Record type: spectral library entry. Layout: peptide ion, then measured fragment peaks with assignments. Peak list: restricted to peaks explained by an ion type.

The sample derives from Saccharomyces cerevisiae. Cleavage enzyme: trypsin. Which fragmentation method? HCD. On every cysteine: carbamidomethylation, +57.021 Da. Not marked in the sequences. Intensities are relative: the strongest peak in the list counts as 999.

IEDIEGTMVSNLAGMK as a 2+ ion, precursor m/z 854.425
102.055 25 Imm-E
129.103 36 y1-H2O
130.087 27 y1-NH3
147.114 55 y1
201.125 203 int DI-CO
215.141 268 a2
225.125 14 b2-H2O
227.068 19 int ED-H2O
228.136 14 int NL
229.120 92 int DI
243.136 353 b2
245.079 92 int ED
330.169 25 a3
335.178 118 y3
340.154 55 b3-H2O
358.164 999 b3
406.215 152 y4
415.187 16 int DIEG
443.254 184 a4
471.249 95 b4
487.208 115 int EDIE
519.301 67 y5
572.298 23 a5
600.292 59 b5
616.316 14 y6-NH3
633.344 81 y6
703.350 26 y7-NH3
720.377 351 y7
740.354 37 b7-H2O
758.369 24 b7
819.446 231 y8
871.397 22 b8-H2O
889.406 21 b8
950.487 247 y9
1051.535 151 y10
1090.544 59 y11-H2O
1108.557 552 y11
1219.588 93 y12-H2O
1237.602 407 y12
1350.686 65 y13
1447.713 20 y14-H2O
1448.699 21 y14-NH3
1465.713 119 y14
Confidence in the match: confident, 99%

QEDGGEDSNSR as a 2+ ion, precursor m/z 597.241
101.072 54 a1
102.056 31 Imm-E
175.120 284 y1
230.079 72 int DGG
230.115 132 a2
240.099 113 b2-H2O
241.084 206 b2-NH3
244.095 32 int GGE
258.110 68 b2
262.153 75 y2
355.128 70 b3-H2O
356.112 143 b3-NH3
359.170 31 y3-NH3
373.660 35 y7-H2O++
376.197 57 y3
413.133 102 b4-NH3
463.229 294 y4
470.155 108 b5-NH3
560.248 38 y5-H2O
578.256 438 y5
588.235 999 precursor-H2O++
689.289 52 y6-H2O
707.299 179 y6
713.241 48 b7-H2O
746.314 37 y7-H2O
764.320 211 y7
821.342 321 y8
918.359 27 y9-H2O
936.369 370 y9
1065.414 69 y10
Confidence in the match: confident, 99%

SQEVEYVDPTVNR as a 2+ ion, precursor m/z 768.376
101.072 123 Imm-Q
136.077 90 Imm-Y
175.120 228 y1
199.073 76 b2-NH3
216.100 487 b2
289.164 62 y2
327.132 43 b3-H2O
328.117 89 b3-NH3
340.153 38 int EVE-H2O
345.144 501 b3
357.180 43 int QEV
358.164 43 int EVE
416.217 43 a4
427.186 49 b4-NH3
444.213 117 b4
573.256 63 b5
586.336 999 y5
701.363 271 y6
736.321 44 b6
800.432 182 y7
963.499 339 y8
1074.532 41 y9-H2O
1092.541 472 y9
1191.609 182 y10
1320.651 155 y11
Confidence in the match: confident, 99%

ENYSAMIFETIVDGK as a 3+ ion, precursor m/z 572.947
102.055 108 a1
104.053 128 Imm-M
120.081 999 Imm-F
129.103 124 y1-H2O
130.087 63 y1-NH3
136.076 363 Imm-Y
147.114 130 y1
204.136 390 y2
226.084 83 b2-H2O
244.094 141 b2
319.164 401 y3
322.142 68 int YSA
378.169 96 int FET
389.148 79 b3-H2O
400.224 65 y4-H2O
401.206 90 y4-NH3
418.233 570 y4
476.181 62 b4-H2O
547.219 230 b5-H2O
565.229 113 b5
614.356 62 y6-H2O
632.367 663 y6
678.262 129 b6-H2O
679.247 95 b6-NH3
696.270 141 b6
743.401 157 y7-H2O
761.410 355 y7
809.359 89 b7
890.473 94 y8-H2O
908.479 398 y8
Confidence in the match: confident, 99%

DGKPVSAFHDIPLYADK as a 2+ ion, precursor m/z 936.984
120.081 175 Imm-F
129.103 999 y1-H2O
130.087 138 y1-NH3
136.077 168 Imm-Y
147.114 380 y1
262.142 224 y2
283.142 222 b3-H2O
284.163 100 int PVS
301.153 165 b3
333.180 244 y3
355.200 104 int PVSA
496.245 202 y4
497.278 162 b5
688.851 163 y12++
689.365 94 b13++
706.382 835 y6
786.912 892 y14++
819.468 177 y7
850.963 112 y15++
879.470 200 y16++
1054.504 98 b10
1071.555 300 y9
1139.588 147 a11
1167.588 321 b11
1218.633 195 y10
1376.698 306 y12
1572.815 465 y14
Confidence in the match: confident, 99%